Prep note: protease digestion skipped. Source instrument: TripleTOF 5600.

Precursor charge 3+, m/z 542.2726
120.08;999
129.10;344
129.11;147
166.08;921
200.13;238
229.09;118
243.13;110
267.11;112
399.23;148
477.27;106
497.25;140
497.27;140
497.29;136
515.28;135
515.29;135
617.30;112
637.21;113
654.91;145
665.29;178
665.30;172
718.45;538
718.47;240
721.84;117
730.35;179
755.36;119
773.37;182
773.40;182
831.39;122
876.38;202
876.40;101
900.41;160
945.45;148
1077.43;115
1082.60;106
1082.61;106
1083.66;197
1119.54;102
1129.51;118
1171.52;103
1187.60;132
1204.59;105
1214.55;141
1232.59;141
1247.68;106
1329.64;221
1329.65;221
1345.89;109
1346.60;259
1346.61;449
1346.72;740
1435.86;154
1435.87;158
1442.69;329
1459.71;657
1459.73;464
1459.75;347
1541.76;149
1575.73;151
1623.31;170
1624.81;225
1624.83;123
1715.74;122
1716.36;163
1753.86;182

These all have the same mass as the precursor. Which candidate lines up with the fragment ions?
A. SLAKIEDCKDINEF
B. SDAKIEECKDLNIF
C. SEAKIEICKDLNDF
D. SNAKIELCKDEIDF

SDAKIEECKDLNIF, candidate B.

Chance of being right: 0.99
Identified fragments:
120.08 imm. F
166.08 y1
497.27 b5-H2O
515.28 b5
665.30 b12-NH3(2+)
721.84 b13-NH3(2+)
730.35 b13(2+)
755.36 b7-H2O
773.37 b7
876.38 b8
1119.54 b10
1204.59 a11
1214.55 b11-H2O
1232.59 b11
1329.64 b12-NH3
1346.61 b12
1442.69 b13-NH3
1459.71 b13
1624.81 precursor